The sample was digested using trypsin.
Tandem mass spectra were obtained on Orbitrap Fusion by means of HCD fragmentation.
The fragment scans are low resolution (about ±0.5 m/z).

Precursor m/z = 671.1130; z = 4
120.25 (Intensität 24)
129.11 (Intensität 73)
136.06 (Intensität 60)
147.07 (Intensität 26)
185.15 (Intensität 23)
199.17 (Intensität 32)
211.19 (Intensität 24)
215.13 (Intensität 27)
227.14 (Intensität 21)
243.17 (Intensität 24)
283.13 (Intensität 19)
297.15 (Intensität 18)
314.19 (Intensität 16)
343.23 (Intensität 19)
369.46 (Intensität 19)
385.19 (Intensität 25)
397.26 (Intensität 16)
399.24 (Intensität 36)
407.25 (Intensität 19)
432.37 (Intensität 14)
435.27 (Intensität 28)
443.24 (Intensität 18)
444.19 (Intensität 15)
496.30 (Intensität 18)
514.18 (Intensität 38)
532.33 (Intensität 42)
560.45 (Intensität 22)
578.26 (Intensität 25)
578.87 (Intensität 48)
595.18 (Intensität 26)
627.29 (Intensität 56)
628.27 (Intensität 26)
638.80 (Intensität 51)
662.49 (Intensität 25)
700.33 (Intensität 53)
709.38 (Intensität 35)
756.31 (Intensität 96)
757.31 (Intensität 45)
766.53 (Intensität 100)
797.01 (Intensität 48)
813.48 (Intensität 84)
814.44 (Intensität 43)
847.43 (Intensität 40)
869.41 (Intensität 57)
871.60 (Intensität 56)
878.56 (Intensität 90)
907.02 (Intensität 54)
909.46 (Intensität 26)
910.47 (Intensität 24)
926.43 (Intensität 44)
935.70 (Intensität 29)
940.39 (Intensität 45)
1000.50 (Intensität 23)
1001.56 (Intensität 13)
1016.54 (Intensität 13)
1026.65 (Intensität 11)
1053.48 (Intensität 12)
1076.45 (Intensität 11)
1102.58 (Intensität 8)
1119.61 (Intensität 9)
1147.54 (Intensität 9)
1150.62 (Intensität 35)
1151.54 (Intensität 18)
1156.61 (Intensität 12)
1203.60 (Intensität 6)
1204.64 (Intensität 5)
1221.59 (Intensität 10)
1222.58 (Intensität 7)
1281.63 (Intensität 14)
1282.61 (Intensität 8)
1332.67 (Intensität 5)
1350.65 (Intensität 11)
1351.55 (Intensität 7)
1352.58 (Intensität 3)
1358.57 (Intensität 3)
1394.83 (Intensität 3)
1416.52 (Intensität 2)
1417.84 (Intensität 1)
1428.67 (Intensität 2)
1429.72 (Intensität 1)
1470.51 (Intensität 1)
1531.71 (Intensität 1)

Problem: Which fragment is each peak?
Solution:
y1	147.07
y3	399.24
y4	514.18
y5	627.29
y5^2+	314.19
y6	756.31
y7	869.41
y7^2+	435.27
y8	940.39
y9	1053.48
y10	1150.62
y11	1221.59
y12	1350.65
y15^2+	797.01
y16^2+	878.56
y23^3+	847.43
b4	385.19
b5	532.33
b7	700.33
b8	813.48
b8^2+	407.25
b9	926.43
b15	1531.71
b15^2+	766.53
b17^2+	871.60
b18^2+	907.02
y1-18	129.11
y12-18	1332.67
b9-17	909.46
immonium Y	136.06
y5 iso1	628.27
y6 iso1	757.31
b8 iso1	814.44
y10 iso1	1151.54
y11 iso1	1222.58
y12 iso1	1351.55

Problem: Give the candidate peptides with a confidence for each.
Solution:
- AANKFPAIIYGGKEAPLAIELDHDK (0.99)

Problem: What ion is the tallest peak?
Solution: The peak at m/z 766.53 is assigned to b15^2+, which represents the first 15 residues (AANKFPAIIYGGKEA), charge 2+.